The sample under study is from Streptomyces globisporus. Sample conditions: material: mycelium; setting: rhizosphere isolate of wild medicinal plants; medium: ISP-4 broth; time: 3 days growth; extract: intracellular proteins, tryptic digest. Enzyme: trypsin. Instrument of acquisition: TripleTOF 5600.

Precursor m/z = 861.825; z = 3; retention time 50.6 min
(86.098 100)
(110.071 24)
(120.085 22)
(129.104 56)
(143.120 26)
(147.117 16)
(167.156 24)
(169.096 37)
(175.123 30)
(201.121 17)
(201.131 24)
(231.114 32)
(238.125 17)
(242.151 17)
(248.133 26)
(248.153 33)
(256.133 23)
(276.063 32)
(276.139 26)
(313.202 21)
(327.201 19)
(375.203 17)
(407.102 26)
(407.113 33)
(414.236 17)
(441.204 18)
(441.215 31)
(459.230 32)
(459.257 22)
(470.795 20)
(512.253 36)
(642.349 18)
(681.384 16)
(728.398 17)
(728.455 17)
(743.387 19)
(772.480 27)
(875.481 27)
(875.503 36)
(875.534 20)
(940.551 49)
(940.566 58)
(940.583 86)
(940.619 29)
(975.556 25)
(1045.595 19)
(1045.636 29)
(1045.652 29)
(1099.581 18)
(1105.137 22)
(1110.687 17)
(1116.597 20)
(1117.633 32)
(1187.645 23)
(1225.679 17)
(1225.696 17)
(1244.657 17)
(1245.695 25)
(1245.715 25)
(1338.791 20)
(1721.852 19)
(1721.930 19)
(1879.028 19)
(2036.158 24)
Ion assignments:
m/z 772.480: y8+
m/z 940.583: y10+
m/z 470.795: y10++
m/z 1110.687: y12+
m/z 1225.696: y13+
m/z 1338.791: y14+
m/z 1105.137: y22++
m/z 276.139: b2+
m/z 375.203: b3+
m/z 1245.695: b11+
m/z 1045.595: y21-H2O++
m/z 459.230: b4-NH3+
m/z 642.349: b6-H2O+
m/z 1099.581: b10-H2O+
m/z 728.398: b13-H2O++
m/z 327.201: int(LAAA)
m/z 414.236: int(TALQ)
m/z 86.098: immonium L/I
Peptide call: QFVTALQLDTKLDGIPASVLAAALK
Certainty: high
Calculated monoisotopic mass: 2582.4683 Da
Cleavages seen: 7 of 24
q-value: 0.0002